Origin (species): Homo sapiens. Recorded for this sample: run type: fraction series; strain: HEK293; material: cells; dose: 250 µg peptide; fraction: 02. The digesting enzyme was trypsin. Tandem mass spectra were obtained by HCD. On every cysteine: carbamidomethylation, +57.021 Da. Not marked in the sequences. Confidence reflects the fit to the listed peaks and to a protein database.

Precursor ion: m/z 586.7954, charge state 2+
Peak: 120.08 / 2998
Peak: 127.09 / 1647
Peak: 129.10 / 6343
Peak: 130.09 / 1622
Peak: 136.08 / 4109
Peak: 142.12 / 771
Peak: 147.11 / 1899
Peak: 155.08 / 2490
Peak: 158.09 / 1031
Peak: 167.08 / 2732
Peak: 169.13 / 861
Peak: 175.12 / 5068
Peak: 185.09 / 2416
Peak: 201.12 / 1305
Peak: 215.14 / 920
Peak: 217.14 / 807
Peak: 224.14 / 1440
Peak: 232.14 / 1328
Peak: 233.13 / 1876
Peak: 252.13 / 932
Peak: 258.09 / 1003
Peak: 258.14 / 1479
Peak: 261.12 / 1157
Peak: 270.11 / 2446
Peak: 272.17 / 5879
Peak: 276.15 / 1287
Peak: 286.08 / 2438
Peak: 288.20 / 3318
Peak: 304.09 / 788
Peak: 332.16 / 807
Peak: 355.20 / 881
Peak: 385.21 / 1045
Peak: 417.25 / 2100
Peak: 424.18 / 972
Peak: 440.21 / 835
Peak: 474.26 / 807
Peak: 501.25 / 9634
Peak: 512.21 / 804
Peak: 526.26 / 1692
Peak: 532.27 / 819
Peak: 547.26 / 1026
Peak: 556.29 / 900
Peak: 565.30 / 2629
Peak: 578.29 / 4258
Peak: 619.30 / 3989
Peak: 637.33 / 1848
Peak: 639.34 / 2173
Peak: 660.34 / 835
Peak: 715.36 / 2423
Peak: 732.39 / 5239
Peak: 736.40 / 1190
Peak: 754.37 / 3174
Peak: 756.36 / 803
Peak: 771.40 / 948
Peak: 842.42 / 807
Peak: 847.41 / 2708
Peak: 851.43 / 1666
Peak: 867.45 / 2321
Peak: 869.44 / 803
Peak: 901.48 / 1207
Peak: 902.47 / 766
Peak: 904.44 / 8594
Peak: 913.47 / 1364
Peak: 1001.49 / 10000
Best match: (carb)-KPGDLSDELR (0.99)
Modified residues: carbamylation on the N-terminus
Precursor error: -6.0 ppm
Cleavages seen: 9 of 9
Species: Homo sapiens
Precursor neutral mass: 1171.576 Da
Assigned peaks: 127.09 -> int(PG-CO), 155.08 -> int(PG), 158.09 -> y1-NH3+, 175.12 -> y1+, 201.12 -> int(LS), 252.13 -> b2-NH3+, 270.11 -> int(PGD), 288.20 -> y2+, 417.25 -> y3+, 424.18 -> b4-NH3+, 501.25 -> y9++, 532.27 -> y4+, 578.29 -> parent-NH3++, 619.30 -> y5+, 715.36 -> y6-NH3+, 732.39 -> y6+, 847.41 -> y7+, 904.44 -> y8+, 1001.49 -> y9+